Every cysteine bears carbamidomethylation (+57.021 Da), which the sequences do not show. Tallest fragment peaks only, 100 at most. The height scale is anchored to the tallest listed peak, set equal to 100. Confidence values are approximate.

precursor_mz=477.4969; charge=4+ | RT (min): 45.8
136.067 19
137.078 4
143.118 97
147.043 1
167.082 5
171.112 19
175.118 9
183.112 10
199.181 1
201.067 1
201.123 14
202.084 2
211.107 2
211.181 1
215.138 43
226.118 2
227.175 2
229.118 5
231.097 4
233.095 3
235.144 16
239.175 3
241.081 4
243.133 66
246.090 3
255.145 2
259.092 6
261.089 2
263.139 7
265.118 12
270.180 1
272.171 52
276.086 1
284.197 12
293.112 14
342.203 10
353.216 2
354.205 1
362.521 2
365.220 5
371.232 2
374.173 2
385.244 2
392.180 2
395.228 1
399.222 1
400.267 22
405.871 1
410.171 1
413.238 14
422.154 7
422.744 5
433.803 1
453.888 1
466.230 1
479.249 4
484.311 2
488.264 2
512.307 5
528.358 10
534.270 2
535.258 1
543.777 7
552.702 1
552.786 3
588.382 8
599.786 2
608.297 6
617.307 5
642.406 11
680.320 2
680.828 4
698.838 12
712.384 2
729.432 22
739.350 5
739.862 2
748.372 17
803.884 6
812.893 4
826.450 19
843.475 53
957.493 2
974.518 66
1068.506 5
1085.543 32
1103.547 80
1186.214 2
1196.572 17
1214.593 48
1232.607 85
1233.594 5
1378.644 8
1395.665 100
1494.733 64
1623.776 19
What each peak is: [(175.12, "y1 +R"), (272.17, "y2 +P"), (400.27, "y3 +K"), (528.36, "y4 +K"), (642.41, "y5 +N"), (729.43, "y6 +S"), (365.22, "y6^2+"), (843.48, "y7 +N"), (974.52, "y8 +M"), (1232.61, "y10 +EE"), (1395.67, "y11 +Y"), (1494.73, "y12 +V"), (1623.78, "y13 +E"), (171.11, "b2 +GL"), (284.20, "b3 +L"), (413.24, "b4 +E"), (512.31, "b5 +V"), (255.15, "y2-NH3"), (826.45, "y7-NH3"), (957.49, "y8-NH3"), (479.25, "y8-NH3^2+"), (1085.54, "y9-H2O"), (1214.59, "y10-H2O"), (608.30, "y10-NH3^2+"), (1378.64, "y11-NH3"), (739.35, "y12-NH3^2+"), (803.88, "y13-NH3^2+"), (395.23, "b4-H2O"), (143.12, "a2"), (385.24, "a4"), (484.31, "a5"), (199.18, "internal-LL-CO"), (201.12, "internal-EV-CO"), (211.11, "internal-EV-H2O"), (215.14, "internal-LE-CO"), (227.18, "internal-LL"), (229.12, "internal-EV"), (231.10, "internal-EE-CO"), (233.10, "internal-EM-CO"), (235.14, "internal-VY-CO"), (241.08, "internal-EE-H2O"), (243.13, "internal-LE"), (246.09, "internal-MN"), (259.09, "internal-EE"), (261.09, "internal-EM"), (263.14, "internal-VY"), (265.12, "internal-YE-CO"), (293.11, "internal-YE"), (342.20, "internal-LEV"), (374.17, "internal-EVY-H2O"), (392.18, "internal-EVY"), (422.15, "internal-YEE")]
Proposed peptide: GLLEVYEEMNSNKKPR
Probability: 99%
Other contenders: none
Mods: none
Chemical formula: C82H135N23O27S
Theoretical neutral mass: 1905.9618 Da
Share of listed intensity explained: 80%
Backbone bonds with an ion: 13 of 15
From protein: BTB domain-containing protein (SMACR_07310, A0A8S8ZHR1)
Protein's organism: Sordaria macrospora

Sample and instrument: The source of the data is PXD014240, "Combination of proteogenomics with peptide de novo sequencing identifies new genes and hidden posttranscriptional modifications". The sample was obtained from Sordaria macrospora. Conditions of this sample: strain: R19027 (wild type); genotype: wild type; genome: PRJNA391581; material: mycelium; time: 7 days; medium: BMM liquid medium; method: trypsin digestion, pH 8. The protease used was trypsin.